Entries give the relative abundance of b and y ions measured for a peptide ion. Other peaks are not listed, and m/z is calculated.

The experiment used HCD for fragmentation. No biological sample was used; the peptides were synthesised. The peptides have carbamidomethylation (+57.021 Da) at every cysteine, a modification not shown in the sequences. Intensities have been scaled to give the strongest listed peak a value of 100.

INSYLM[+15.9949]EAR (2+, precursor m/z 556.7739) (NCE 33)
[
    (175.119 100) y1
    (885.413 57) y7
    (635.318 47) y5
    (228.134 40) b2
    (999.456 38) y8
    (522.234 29) y4
    (798.381 26) y6
    (246.156 16) y2
    (315.166 13) b3
]

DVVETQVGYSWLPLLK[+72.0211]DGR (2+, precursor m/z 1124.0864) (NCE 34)
[
    (870.504 100) y7
    (232.140 66) y2
    (175.119 47) y1
    (215.103 44) b2
    (1476.785 42) y12
    (314.171 33) b3
    (1256.700 33) y10
    (983.588 24) y8
    (547.283 23) y4
    (1575.853 18) y13
    (544.261 16) b5
    (347.167 14) y3
]

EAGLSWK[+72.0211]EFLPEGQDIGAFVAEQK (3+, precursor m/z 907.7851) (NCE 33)
[
    (849.446 100) y8
    (475.251 42) y4
    (744.870 39) y14(2+)
    (1488.733 34) y14
    (962.531 32) y9
    (1262.638 29) y12
    (1077.557 26) y10
    (721.388 26) y6
    (1120.531 18) b9
    (792.425 17) y7
    (574.320 17) y5
    (275.171 17) y2
    (1233.615 16) b10
    (973.463 14) b8
    (404.214 12) y3
    (258.108 12) b3
    (147.113 10) y1
    (844.420 9) b7
    (458.225 7) b5
    (1205.616 7) y11
    (1391.680 6) y13
    (201.087 6) b2
    (801.412 4) y15(2+)
    (965.465 3) b17(2+)
    (371.193 3) b4
    (644.304 2) b6
]